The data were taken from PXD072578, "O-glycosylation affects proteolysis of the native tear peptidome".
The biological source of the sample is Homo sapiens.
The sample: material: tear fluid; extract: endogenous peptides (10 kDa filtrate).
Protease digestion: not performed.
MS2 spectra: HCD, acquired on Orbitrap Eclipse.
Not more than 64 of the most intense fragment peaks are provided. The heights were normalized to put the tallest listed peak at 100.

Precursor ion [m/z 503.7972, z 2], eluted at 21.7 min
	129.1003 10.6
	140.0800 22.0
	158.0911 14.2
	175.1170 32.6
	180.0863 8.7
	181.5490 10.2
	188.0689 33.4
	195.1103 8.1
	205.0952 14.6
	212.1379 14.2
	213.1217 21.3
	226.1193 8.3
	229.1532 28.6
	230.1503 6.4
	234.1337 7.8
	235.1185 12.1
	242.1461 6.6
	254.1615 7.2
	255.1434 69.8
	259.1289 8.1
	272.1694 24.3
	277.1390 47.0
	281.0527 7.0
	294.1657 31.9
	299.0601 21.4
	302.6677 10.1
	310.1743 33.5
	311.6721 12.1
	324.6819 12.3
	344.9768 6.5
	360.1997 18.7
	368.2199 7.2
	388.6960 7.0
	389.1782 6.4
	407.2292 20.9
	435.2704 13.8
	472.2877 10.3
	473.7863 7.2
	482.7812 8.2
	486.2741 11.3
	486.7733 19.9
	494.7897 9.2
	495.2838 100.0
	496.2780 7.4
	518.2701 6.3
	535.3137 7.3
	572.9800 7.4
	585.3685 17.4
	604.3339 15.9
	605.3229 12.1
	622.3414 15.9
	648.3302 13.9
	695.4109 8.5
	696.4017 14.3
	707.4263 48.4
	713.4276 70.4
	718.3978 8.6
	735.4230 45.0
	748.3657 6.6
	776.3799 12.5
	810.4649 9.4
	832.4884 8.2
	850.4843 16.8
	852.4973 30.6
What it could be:
1. HRQLSLPR (confidence 0.99)
PTMs: none
Chemical formula: C43H75N17O11
Calculated mass: 1005.5832 Da
Mass error: -3.3 ppm
Bonds covered: 7 of 7
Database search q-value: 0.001
Protein match: Proline-rich protein 4 (PRR4, Q16378)
Location: 99-106
Precursor neutral mass: 1005.580 Da
Residues whose order the peaks leave open: none
Peak annotations: y1 at 175.1170 | y2 at 272.1694 | y4 at 472.2877 | y5 at 585.3685 | y6 at 713.4276 | y7^2 at 435.2704 | b2 at 294.1657 | b4 at 535.3137 | b5 at 622.3414 | b5^2 at 311.6721 | b6 at 735.4230 | b6^2 at 368.2199 | b7 at 832.4884 | y1-NH3 at 158.0911 | y2-H2O at 254.1615 | y2-NH3 at 255.1434 | y6-H2O at 695.4109 | y6-NH3 at 696.4017 | y7-NH3 at 852.4973 | b2-NH3 at 277.1390 | b5-H2O at 604.3339 | b5-NH3 at 605.3229 | b5-H2O^2 at 302.6677 | b6-NH3 at 718.3978 | a6 at 707.4263 | parent-H2O^2 at 494.7897 | parent-NH3^2 at 495.2838